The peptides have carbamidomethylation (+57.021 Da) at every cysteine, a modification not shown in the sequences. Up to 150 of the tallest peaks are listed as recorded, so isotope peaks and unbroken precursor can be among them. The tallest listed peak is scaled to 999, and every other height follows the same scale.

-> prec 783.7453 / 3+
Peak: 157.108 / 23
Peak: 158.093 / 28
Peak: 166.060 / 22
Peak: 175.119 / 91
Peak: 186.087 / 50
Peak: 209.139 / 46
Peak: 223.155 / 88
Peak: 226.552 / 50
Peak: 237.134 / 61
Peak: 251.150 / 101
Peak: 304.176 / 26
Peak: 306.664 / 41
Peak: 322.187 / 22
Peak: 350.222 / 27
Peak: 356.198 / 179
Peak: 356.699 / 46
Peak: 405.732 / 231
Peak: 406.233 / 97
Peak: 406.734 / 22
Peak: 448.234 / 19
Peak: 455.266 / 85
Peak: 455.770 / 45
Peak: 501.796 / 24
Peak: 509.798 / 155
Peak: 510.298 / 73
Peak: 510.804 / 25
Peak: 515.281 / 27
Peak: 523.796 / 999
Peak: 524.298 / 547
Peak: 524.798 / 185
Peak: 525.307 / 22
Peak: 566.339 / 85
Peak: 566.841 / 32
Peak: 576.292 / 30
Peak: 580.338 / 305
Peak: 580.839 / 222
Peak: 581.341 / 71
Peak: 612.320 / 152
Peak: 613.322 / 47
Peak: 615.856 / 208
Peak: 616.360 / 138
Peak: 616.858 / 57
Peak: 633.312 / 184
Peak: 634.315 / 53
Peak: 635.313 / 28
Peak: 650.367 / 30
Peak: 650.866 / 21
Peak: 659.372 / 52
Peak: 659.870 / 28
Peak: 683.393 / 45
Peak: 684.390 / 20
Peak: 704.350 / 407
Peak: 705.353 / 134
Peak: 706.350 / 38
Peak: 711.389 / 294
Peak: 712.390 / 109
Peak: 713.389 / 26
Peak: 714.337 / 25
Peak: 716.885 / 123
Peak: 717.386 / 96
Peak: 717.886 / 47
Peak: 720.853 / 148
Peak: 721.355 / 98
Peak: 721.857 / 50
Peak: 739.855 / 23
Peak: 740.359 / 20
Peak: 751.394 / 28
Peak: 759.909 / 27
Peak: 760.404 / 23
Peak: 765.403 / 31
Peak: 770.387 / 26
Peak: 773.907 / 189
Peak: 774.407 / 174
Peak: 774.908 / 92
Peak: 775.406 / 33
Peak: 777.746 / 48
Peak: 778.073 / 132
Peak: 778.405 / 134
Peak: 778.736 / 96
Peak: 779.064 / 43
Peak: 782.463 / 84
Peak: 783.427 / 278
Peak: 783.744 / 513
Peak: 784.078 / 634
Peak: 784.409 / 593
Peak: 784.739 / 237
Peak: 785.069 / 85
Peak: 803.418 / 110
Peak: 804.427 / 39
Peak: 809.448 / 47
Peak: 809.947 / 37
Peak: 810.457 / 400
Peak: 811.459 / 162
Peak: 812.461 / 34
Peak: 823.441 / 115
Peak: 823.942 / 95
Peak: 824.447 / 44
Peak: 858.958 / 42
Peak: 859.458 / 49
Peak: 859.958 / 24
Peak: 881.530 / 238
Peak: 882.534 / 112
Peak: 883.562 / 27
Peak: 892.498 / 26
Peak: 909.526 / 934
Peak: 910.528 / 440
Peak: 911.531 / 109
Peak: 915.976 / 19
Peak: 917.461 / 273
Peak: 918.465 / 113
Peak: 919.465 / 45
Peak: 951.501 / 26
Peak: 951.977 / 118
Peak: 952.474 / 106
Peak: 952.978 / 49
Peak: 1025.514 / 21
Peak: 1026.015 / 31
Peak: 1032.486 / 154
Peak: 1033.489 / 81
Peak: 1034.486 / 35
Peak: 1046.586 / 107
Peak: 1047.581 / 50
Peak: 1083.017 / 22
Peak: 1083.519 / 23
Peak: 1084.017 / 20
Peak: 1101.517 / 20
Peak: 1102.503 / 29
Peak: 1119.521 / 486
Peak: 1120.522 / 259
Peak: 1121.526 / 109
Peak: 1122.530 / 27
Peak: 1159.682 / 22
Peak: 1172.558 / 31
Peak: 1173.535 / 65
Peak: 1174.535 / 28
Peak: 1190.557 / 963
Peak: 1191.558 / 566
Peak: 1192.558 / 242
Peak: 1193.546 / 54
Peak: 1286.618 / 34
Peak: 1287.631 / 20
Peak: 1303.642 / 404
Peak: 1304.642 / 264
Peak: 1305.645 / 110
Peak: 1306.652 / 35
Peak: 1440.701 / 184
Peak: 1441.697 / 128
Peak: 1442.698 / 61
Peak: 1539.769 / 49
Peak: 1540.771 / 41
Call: RAAAGGQVVVHIASDNVAGGAMAAR
Reliability: very strong, 99%
Chemical formula: C97H165N35O31S; Precursor error: +0.4 ppm; Bond coverage: 16 of 24; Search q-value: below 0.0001; From protein: Monosaccharide ABC transporter substrate-binding protein, CUT2 family (Ferpe_0154, H9U9W4); Residues: 108-132; Protein's organism: Fervidobacterium pennivorans; Cleavage: one end was not made by the enzyme; Order taken from the database: R1-Q7, M22-A24
Peak identities: 523.796 (b11++) | 1190.557 (y13+) | 909.526 (b10+) | 784.078 (p+++ iso1) | 784.409 (p+++ iso2) | 1191.558 (y13+ iso1) | 524.298 (b11++ iso1) | 783.744 (p+++) | 1119.521 (y12+) | 910.528 (b10+ iso1) | 704.350 (y8+) | 1303.642 (y14+) | 810.457 (b9+) | 580.338 (b12++) | 711.389 (b8+) | 917.461 (y10+) | 1304.642 (y14+ iso1) | 1120.522 (y12+ iso1) | 1192.558 (y13+ iso2) | 881.530 (a10+) | 784.739 (p+++ iso3) | 405.732 (b9++) | 580.839 (b12++ iso1) | 615.856 (b13++) | 773.907 (b16++) | 524.798 (b11++ iso2) | 633.312 (y7+) | 1440.701 (y15+) | 356.198 (b8++) | 774.407 (b16++ iso1) | 811.459 (b9+ iso1) | 1032.486 (y11+) | 612.320 (b7+) | 720.853 (y15++) | 616.360 (b13++ iso1) | 705.353 (y8+ iso1) | 778.405 (p-NH3+++ iso1) | 778.073 (p-NH3+++) | 1441.697 (y15+ iso1) | 716.885 (b15++) | 823.441 (b17++) | 918.465 (y10+ iso1) | 882.534 (a10+ iso1) | 1305.645 (y14+ iso2) | 803.418 (y9+) | 712.390 (b8+ iso1) | 1121.526 (y12+ iso2) | 911.531 (b10+ iso2) | 1046.586 (b11+) | 251.150 (internal-HI) | 721.355 (y15++ iso1) | 406.233 (b9++ iso1) | 717.386 (b15++ iso1) | 778.736 (p-NH3+++ iso2) | 823.942 (b17++ iso1) | 774.908 (b16++ iso2) | 175.119 (y1+) | 223.155 (internal-HI-CO) | 455.266 (b10++) | 782.463 (a9+) | 1033.489 (y11+ iso1) | 581.341 (b12++ iso2) | 1173.535 (y13-NH3+) | 237.134 (internal-VH) | 1442.698 (y15+ iso2) | 616.858 (b13++ iso2) | 634.315 (y7+ iso1) | 659.372 (b14++) | 721.857 (y15++ iso2) | 1047.581 (b11+ iso1) | 186.087 (internal-GQ) | 859.458 (b18++ iso1) | 1539.769 (y16+) | 777.746 (p-H2O+++) | 717.886 (b15++ iso2) | 613.322 (b7+ iso1) | 209.139 (internal-VH-CO) | 356.699 (b8++ iso1) | 683.393 (a8+) | 455.770 (b10++ iso1) | 919.465 (y10+ iso2) | 824.447 (b17++ iso2) | 779.064 (p-NH3+++ iso3) | 858.958 (b18++) | 306.664 (b7++) | 1540.771 (y16+ iso1) | 804.427 (y9+ iso1) | 706.350 (y8+ iso2) | 1306.652 (y14+ iso3) | 1034.486 (y11+ iso2) | 812.461 (b9+ iso2) | 1286.618 (y14-NH3+) | 775.406 (b16++ iso3) | 650.367 (b14-H2O++) | 576.292 (y6+) | 1102.503 (y12-NH3+) | 1174.535 (y13-NH3+ iso1) | 659.870 (b14++ iso1) | 158.093 (y1-NH3+) | 635.313 (y7+ iso2) | 515.281 (b11-NH3++) | 1122.530 (y12+ iso3) | 951.501 (b21++) | 892.498 (b10-NH3+) | 770.387 (y16++) | 713.389 (b8+ iso2) | 859.958 (b18++ iso2) | 157.108 (y1-H2O+) | 406.734 (b9++ iso2) | 322.187 (internal-HIA) | 650.866 (b14-H2O++ iso1) | 684.390 (a8+ iso1) | 1101.517 (y12-H2O+) | 1287.631 (y14-NH3+ iso1) | 448.234 (y4+) | 915.976 (b20++)

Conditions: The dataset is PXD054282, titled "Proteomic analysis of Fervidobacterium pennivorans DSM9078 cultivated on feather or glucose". The sample was sourced from Fervidobacterium pennivorans DSM 9078. Conditions of this sample: strain: DSM 9078; genome: CP003260. The digest was prepared with trypsin. Mass spectrometer used: Orbitrap Exploris 480.